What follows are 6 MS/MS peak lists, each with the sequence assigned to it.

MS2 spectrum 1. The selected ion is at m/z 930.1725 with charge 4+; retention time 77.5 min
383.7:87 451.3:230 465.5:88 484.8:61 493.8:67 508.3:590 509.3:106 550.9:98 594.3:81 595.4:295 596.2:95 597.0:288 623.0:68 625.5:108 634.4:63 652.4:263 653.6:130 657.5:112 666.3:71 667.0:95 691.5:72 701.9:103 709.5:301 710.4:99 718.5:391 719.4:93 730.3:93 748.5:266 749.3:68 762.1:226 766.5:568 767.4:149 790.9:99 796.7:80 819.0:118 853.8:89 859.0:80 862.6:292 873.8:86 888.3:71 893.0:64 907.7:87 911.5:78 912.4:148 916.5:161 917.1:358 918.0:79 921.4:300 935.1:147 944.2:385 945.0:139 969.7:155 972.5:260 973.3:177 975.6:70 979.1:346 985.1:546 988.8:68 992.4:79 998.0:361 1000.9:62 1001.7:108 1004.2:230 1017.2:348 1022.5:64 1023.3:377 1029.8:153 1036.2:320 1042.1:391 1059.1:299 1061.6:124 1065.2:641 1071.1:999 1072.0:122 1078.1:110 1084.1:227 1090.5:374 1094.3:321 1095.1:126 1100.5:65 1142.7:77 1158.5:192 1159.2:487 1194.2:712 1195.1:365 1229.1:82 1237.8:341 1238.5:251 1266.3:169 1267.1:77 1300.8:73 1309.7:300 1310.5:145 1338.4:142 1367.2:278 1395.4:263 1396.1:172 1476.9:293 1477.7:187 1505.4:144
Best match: [TMTpro]-SGGSHGGGSGFGGESGGSYGGGEEASGSGGGYGGGSGK[TMTpro] (prob. 99%)
Fragment matches:
383.7	y6²⁺
451.3	y1
465.5	y7²⁺
493.8	y8²⁺
508.3	y2
509.3	y2 iso1
550.9	y10²⁺
594.3	y11²⁺
595.4	y3
596.2	y3 iso1
597.0	b11²⁺
623.0	y12²⁺
625.5	b12²⁺
634.4	y4-H2O
652.4	y4
653.6	y4 iso1
666.3	y13²⁺
691.5	y5-H2O
701.9	y14²⁺
709.5	y5
710.4	y5 iso1
718.5	b14²⁺
730.3	b5
748.5	y6-H2O
749.3	y6-H2O iso1
762.1	b15²⁺
766.5	y6
767.4	y6 iso1
819.0	b17²⁺
862.6	b18²⁺
911.5	y7-H2O
912.4	y7-NH3
916.5	y19²⁺
935.1	b19-H2O²⁺
944.2	b19²⁺
972.5	b20²⁺
998.0	y20²⁺
1000.9	b21²⁺
1029.8	b22²⁺
1094.3	b23²⁺
1100.5	y10
1158.5	b24²⁺
1194.2	b25²⁺
1237.8	b26²⁺
1266.3	b27²⁺
1300.8	b28-H2O²⁺
1309.7	b28²⁺
1338.4	b29²⁺
1395.4	b31²⁺
1476.9	b32²⁺
1505.4	b33²⁺

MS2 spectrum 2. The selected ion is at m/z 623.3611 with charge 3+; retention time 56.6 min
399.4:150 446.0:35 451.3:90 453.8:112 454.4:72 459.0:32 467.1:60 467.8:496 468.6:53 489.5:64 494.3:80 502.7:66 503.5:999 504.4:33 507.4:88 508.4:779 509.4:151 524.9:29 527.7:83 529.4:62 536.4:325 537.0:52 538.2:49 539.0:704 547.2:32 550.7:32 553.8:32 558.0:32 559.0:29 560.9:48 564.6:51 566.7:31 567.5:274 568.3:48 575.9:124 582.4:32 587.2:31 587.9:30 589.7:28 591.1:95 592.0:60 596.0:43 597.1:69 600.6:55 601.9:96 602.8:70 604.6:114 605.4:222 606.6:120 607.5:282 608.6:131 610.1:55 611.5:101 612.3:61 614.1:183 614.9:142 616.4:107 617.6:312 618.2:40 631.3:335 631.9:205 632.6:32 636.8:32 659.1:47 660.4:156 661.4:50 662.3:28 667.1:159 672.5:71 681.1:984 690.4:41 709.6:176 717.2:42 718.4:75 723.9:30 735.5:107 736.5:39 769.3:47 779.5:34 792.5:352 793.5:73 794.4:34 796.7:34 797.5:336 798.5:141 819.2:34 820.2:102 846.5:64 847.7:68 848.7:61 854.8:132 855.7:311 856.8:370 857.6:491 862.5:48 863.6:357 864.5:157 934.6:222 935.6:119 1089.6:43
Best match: [TMTpro]-GQGIHHAAGQVGK[TMTpro] (prob. 99%)
Fragment matches:
399.4	b5²⁺
451.3	y1
467.8	y7²⁺ or b6²⁺
503.5	b7²⁺
508.4	y2
509.4	y2 iso1
536.4	y8²⁺
539.0	b8²⁺
567.5	b9²⁺
607.5	y3
608.6	y3 iso1
617.6	parent-H2O³⁺
631.3	b10²⁺
660.4	b4
681.1	b11²⁺
709.6	b12²⁺
735.5	y4
736.5	y4 iso1
792.5	y5
793.5	y5 iso1
797.5	b5
798.5	b5 iso1
863.6	y6
864.5	y6 iso1
934.6	y7 or b6

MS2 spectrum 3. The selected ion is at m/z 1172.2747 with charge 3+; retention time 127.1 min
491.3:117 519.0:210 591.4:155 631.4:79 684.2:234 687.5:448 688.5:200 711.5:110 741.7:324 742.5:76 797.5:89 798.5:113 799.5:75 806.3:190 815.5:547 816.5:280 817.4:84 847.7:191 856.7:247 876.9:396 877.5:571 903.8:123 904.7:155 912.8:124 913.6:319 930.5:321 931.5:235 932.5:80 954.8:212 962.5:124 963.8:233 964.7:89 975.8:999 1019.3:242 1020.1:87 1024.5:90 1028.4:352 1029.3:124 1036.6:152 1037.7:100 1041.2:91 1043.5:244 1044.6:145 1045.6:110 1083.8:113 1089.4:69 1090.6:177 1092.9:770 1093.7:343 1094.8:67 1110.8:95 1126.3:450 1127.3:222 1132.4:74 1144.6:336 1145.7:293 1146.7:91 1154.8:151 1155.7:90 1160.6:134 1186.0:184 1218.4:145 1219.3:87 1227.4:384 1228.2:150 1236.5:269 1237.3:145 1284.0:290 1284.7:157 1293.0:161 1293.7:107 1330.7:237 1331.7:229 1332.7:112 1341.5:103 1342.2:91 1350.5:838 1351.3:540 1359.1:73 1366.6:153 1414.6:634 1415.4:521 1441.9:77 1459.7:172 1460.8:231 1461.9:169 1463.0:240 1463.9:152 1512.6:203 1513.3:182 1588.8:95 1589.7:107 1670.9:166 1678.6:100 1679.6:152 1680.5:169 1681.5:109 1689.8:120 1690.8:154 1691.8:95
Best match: [TMTpro]-K[TMTpro]LADN[Deamidated]TDDETLTEEWTLDQPVSQTR (prob. 90%)
Fragment matches:
491.3	y4
519.0	b4²⁺
687.5	y6
688.5	y6 iso1
798.5	y7-NH3
799.5	y7-NH3 iso1
815.5	y7
816.5	y7 iso1
904.7	b3-NH3
913.6	b11²⁺
930.5	y8
931.5	y8 iso1
1028.4	b13²⁺
1036.6	b4
1037.7	b4 iso1
1043.5	y9
1044.6	y9 iso1
1092.9	b14²⁺
1132.4	y19²⁺
1144.6	y10
1145.7	y10 iso1
1186.0	b15²⁺
1330.7	y11
1331.7	y11 iso1
1350.5	b18²⁺
1414.6	b19²⁺
1459.7	y12
1588.8	y13
1589.7	y13 iso1
1670.9	b24²⁺
1689.8	y14
1690.8	y14 iso1

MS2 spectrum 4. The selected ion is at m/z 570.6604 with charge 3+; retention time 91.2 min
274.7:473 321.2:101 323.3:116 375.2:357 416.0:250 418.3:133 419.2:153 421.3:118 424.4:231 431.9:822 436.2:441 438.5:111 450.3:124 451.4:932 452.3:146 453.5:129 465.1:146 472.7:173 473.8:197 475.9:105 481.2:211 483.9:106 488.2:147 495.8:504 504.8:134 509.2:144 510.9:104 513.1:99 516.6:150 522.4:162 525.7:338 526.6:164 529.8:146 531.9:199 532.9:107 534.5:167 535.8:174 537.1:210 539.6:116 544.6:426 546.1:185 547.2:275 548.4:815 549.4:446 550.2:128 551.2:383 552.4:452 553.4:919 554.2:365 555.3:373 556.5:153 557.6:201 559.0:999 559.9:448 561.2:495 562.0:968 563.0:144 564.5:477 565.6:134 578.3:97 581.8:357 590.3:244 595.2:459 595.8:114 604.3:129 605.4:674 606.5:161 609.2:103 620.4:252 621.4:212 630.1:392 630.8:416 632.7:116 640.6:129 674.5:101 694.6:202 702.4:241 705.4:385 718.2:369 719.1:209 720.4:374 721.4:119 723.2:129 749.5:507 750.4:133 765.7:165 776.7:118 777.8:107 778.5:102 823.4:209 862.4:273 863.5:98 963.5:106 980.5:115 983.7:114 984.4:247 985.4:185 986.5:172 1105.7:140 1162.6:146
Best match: [TMTpro]-ESVELQN[Deamidated]GPK[TMTpro] (prob. 98%)
Fragment matches:
274.7	y2²⁺
431.9	b5²⁺
451.4	y1
452.3	y1 iso1
495.8	b6²⁺
546.1	y7²⁺
548.4	y2
553.4	b7²⁺
581.8	b8²⁺
605.4	y3
606.5	y3 iso1
620.4	b3
630.8	b9²⁺
702.4	y4-H2O
720.4	y4
721.4	y4 iso1
749.5	b4
750.4	b4 iso1
862.4	b5
863.5	b5 iso1
1105.7	b7
1162.6	b8

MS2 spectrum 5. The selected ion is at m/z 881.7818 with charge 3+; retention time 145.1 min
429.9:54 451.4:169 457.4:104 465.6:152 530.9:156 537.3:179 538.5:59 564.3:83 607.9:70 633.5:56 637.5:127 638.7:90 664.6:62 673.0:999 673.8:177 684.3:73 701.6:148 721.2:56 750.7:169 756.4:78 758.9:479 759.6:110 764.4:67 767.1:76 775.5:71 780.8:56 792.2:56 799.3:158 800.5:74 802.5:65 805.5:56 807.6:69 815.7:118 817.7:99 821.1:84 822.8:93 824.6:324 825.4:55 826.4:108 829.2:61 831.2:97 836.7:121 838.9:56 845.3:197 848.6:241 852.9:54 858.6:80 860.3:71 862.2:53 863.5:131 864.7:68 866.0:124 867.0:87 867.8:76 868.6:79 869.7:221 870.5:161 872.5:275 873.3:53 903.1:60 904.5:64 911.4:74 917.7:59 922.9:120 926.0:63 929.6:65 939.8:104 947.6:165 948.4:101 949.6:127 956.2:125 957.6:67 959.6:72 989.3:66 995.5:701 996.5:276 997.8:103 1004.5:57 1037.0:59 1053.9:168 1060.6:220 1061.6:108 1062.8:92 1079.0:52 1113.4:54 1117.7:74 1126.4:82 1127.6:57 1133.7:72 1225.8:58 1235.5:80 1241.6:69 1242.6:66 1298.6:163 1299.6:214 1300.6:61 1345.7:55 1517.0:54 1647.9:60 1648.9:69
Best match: [TMTpro]-VEELTALGNLGDMPVDFC[Carbamidomethyl]TTR via the M+1 peak (prob. 95%)
Fragment matches:
537.3	y4
538.5	y4 iso1
673.0	b10²⁺
684.3	y5
701.6	b11²⁺
758.9	b12²⁺
775.5	b4
799.3	y6
800.5	y6 iso1
815.7	b13-H2O²⁺
824.6	b13²⁺
848.6	y15²⁺ or a5
922.9	b15²⁺
929.6	b6-H2O
947.6	b6
948.4	b6 iso1
995.5	y8
996.5	y8 iso1
1053.9	b17²⁺
1060.6	b7
1061.6	b7 iso1
1117.7	b8
1126.4	y9
1127.6	y9 iso1
1133.7	b18²⁺
1241.6	y10
1242.6	y10 iso1
1298.6	y11
1517.0	b12
1647.9	b13
1648.9	b13 iso1

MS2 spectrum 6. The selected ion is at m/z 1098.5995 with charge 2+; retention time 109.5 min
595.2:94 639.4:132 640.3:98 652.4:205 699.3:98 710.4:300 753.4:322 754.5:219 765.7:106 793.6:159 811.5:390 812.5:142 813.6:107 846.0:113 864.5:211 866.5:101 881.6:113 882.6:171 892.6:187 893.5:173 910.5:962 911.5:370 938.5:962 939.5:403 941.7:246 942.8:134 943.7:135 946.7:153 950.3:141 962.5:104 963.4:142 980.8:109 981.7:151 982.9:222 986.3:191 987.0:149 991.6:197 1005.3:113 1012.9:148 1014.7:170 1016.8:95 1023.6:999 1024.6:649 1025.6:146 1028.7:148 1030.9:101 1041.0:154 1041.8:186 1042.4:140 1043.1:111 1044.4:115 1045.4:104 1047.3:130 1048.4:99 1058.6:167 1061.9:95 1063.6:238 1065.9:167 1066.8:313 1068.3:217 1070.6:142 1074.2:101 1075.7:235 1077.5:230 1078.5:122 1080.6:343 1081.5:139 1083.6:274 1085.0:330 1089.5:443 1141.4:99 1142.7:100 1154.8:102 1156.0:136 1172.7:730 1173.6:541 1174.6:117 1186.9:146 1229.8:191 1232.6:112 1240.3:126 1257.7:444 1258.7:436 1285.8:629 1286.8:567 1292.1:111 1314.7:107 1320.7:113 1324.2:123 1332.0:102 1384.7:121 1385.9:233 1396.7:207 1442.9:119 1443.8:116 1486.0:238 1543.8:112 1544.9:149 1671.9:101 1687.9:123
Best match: [TMTpro]-GYNATVLAYGQTGSGK[TMTpro] via the M+1 peak (prob. 90%)
Fragment matches:
639.4	b3
652.4	y4
710.4	b4
753.4	y5
811.5	b5
812.5	b5 iso1
864.5	y6-NH3
881.6	y6
882.6	a6
892.6	b6-H2O
910.5	b6
911.5	b6 iso1
938.5	y7
939.5	y7 iso1
1023.6	b7
1024.6	b7 iso1
1083.6	y8-H2O
1089.5	parent-H2O²⁺
1172.7	y9
1173.6	y9 iso1
1257.7	b9
1258.7	b9 iso1
1285.8	y10
1286.8	y10 iso1
1314.7	b10
1384.7	y11
1442.9	b11
1443.8	b11 iso1
1486.0	y12
1543.8	b12
1687.9	b14

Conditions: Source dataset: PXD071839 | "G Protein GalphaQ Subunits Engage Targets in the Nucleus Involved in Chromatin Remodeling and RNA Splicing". Sampled organism(s): Homo sapiens. Sample conditions: strain: HEK293A; material: cells; extract: streptavidin pulldown of biotinylated proteins; multiplexed conditions: Galphaq(Q209L)-TurboID, Galphaq(wild type)-TurboID, TurboID-CaaX control. The sample was digested using trypsin. Acquisition details: instrument Orbitrap Fusion, fragmentation CID. Low-resolution MS/MS; allow 0.5 m/z on fragment masses.